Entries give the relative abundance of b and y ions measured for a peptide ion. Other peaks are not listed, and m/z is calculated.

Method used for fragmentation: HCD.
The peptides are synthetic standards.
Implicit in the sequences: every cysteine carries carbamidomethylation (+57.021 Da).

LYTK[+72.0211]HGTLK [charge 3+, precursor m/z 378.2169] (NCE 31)
mz 147.113 abund 927 [y1]
mz 260.197 abund 109 [y2]
mz 277.155 abund 68 [b2]
mz 278.166 abund 83 [y5 2+]
mz 418.266 abund 150 [y4]
mz 428.748 abund 559 [y7 2+]
mz 510.280 abund 999 [y8 2+]
mz 555.325 abund 361 [y5]
mz 578.318 abund 28 [b4]
mz 755.441 abund 180 [y6]
mz 856.489 abund 91 [y7]
mz 873.446 abund 75 [b7]

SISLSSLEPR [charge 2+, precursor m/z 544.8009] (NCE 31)
mz 175.119 abund 196 [y1]
mz 201.123 abund 694 [b2]
mz 272.172 abund 362 [y2]
mz 288.155 abund 267 [b3]
mz 401.214 abund 102 [y3]
mz 401.239 abund 17 [b4]
mz 488.271 abund 24 [b5]
mz 501.285 abund 25 [y9 2+]
mz 514.298 abund 96 [y4]
mz 575.304 abund 4 [b6]
mz 601.330 abund 214 [y5]
mz 688.362 abund 691 [y6]
mz 801.446 abund 220 [y7]
mz 817.430 abund 7 [b8]
mz 888.479 abund 999 [y8]

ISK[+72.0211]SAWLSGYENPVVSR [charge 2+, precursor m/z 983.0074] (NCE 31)
mz 175.119 abund 183 [y1]
mz 201.123 abund 166 [b2]
mz 262.151 abund 317 [y2]
mz 361.219 abund 160 [y3]
mz 401.239 abund 70 [b3]
mz 460.288 abund 61 [y4]
mz 482.248 abund 26 [y8 2+]
mz 488.271 abund 34 [b4]
mz 557.341 abund 210 [y5]
mz 559.309 abund 115 [b5]
mz 671.383 abund 203 [y6]
mz 745.388 abund 134 [b6]
mz 753.367 abund 1 [b13 2+]
mz 800.426 abund 162 [y7]
mz 858.472 abund 46 [b7]
mz 926.465 abund 6 [y16 2+]
mz 945.504 abund 16 [b8]
mz 963.489 abund 93 [y8]
mz 1002.525 abund 31 [b9]
mz 1020.511 abund 413 [y9]
mz 1107.543 abund 999 [y10]
mz 1220.627 abund 580 [y11]
mz 1406.706 abund 368 [y12]
mz 1477.743 abund 131 [y13]
mz 1505.727 abund 10 [b13]
mz 1564.775 abund 126 [y14]
mz 1764.891 abund 2 [y15]

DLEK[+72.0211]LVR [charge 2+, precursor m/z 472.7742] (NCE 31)
mz 175.119 abund 492 [y1]
mz 229.118 abund 376 [b2]
mz 274.187 abund 368 [y2]
mz 294.197 abund 45 [y4 2+]
mz 336.184 abund 2 [b5 2+]
mz 358.161 abund 51 [b3]
mz 358.719 abund 44 [y5 2+]
mz 385.718 abund 1 [b6 2+]
mz 387.271 abund 417 [y3]
mz 415.261 abund 69 [y6 2+]
mz 558.277 abund 88 [b4]
mz 587.388 abund 534 [y4]
mz 671.361 abund 13 [b5]
mz 716.430 abund 999 [y5]
mz 770.429 abund 18 [b6]
mz 829.514 abund 5 [y6]

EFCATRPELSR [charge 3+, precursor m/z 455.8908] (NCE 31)
mz 175.119 abund 136 [y1]
mz 188.121 abund 3 [y3 2+]
mz 262.151 abund 28 [y2]
mz 277.118 abund 21 [b2]
mz 301.169 abund 60 [y5 2+]
mz 375.235 abund 70 [y3]
mz 379.219 abund 81 [y6 2+]
mz 383.171 abund 3 [b6 2+]
mz 429.743 abund 493 [y7 2+]
mz 431.697 abund 4 [b7 2+]
mz 437.149 abund 22 [b3]
mz 465.262 abund 999 [y8 2+]
mz 545.277 abund 969 [y9 2+]
mz 601.330 abund 215 [y5]
mz 609.234 abund 3 [b5]
mz 618.811 abund 50 [y10 2+]
mz 765.335 abund 1 [b6]
mz 929.516 abund 1 [y8]

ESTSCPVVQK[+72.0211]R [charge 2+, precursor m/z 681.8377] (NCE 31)
mz 175.119 abund 125 [y1]
mz 217.082 abund 53 [b2]
mz 318.130 abund 29 [b3]
mz 351.219 abund 1 [y5 2+]
mz 375.235 abund 68 [y2]
mz 399.745 abund 121 [y6 2+]
mz 503.294 abund 157 [y3]
mz 602.362 abund 170 [y4]
mz 701.430 abund 34 [y5]
mz 798.483 abund 999 [y6]

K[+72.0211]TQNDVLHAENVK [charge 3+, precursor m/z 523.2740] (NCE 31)
mz 147.113 abund 999 [y1]
mz 246.181 abund 217 [y2]
mz 272.640 abund 18 [b4 2+]
mz 302.171 abund 316 [b2]
mz 330.153 abund 47 [b5 2+]
mz 349.185 abund 967 [y6 2+]
mz 360.224 abund 228 [y3]
mz 405.727 abund 191 [y7 2+]
mz 430.230 abund 146 [b3]
mz 436.230 abund 62 [b7 2+]
mz 455.261 abund 267 [y8 2+]
mz 489.267 abund 619 [y4]
mz 504.759 abund 163 [b8 2+]
mz 512.775 abund 51 [y9 2+]
mz 560.304 abund 857 [y5]
mz 569.796 abund 494 [y10 2+]
mz 604.799 abund 64 [b10 2+]
mz 633.826 abund 368 [y11 2+]
mz 659.299 abund 379 [b5]
mz 661.820 abund 243 [b11 2+]
mz 684.349 abund 658 [y12 2+]
mz 697.363 abund 771 [y6]
mz 758.368 abund 182 [b6]
mz 810.447 abund 421 [y7]
mz 871.452 abund 15 [b7]
mz 909.515 abund 174 [y8]
mz 1008.511 abund 15 [b8]
mz 1024.542 abund 72 [y9]
mz 1138.585 abund 192 [y10]
mz 1322.634 abund 28 [b11]

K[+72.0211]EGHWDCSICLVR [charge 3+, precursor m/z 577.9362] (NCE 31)
mz 175.119 abund 928 [y1]
mz 262.627 abund 14 [b4 2+]
mz 274.187 abund 247 [y2]
mz 330.166 abund 271 [b2]
mz 355.666 abund 49 [b5 2+]
mz 387.187 abund 155 [b3]
mz 387.271 abund 579 [y3]
mz 413.180 abund 999 [b6 2+]
mz 454.228 abund 29 [y7 2+]
mz 511.742 abund 27 [y8 2+]
mz 524.246 abund 456 [b4]
mz 673.269 abund 6 [b10 2+]
mz 710.326 abund 276 [b5]
mz 779.345 abund 35 [b12 2+]
mz 825.353 abund 493 [b6]
mz 907.449 abund 32 [y7]

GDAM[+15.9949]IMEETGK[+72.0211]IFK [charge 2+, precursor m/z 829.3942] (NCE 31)
mz 147.113 abund 340 [y1]
mz 173.056 abund 97 [b2]
mz 244.093 abund 956 [b3]
mz 294.181 abund 483 [y2]
mz 391.128 abund 966 [b4]
mz 407.265 abund 319 [y3]
mz 504.212 abund 283 [b5]
mz 577.792 abund 14 [y9 2+]
mz 607.381 abund 57 [y4]
mz 626.265 abund 4 [b11 2+]
mz 635.253 abund 47 [b6]
mz 664.403 abund 380 [y5]
mz 756.341 abund 22 [b13 2+]
mz 765.451 abund 475 [y6]
mz 893.338 abund 31 [b8]
mz 894.493 abund 368 [y7]
mz 994.386 abund 3 [b9]
mz 1023.536 abund 562 [y8]
mz 1051.407 abund 10 [b10]
mz 1154.576 abund 999 [y9]
mz 1251.523 abund 6 [b11]
mz 1267.660 abund 557 [y10]

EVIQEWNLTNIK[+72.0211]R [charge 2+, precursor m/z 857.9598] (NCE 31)
mz 175.119 abund 724 [y1]
mz 229.118 abund 999 [b2]
mz 342.202 abund 222 [b3]
mz 375.235 abund 469 [y2]
mz 470.261 abund 169 [b4]
mz 488.319 abund 207 [y3]
mz 599.304 abund 213 [b5]
mz 602.362 abund 420 [y4]
mz 623.333 abund 5 [y9 2+]
mz 687.362 abund 17 [y10 2+]
mz 703.410 abund 776 [y5]
mz 743.904 abund 75 [y11 2+]
mz 785.383 abund 43 [b6]
mz 816.494 abund 311 [y6]
mz 930.537 abund 781 [y7]
mz 1012.510 abund 46 [b8]
mz 1113.557 abund 56 [b9]
mz 1116.616 abund 900 [y8]
mz 1245.659 abund 930 [y9]
mz 1340.684 abund 5 [b11]
mz 1373.717 abund 497 [y10]
mz 1486.801 abund 49 [y11]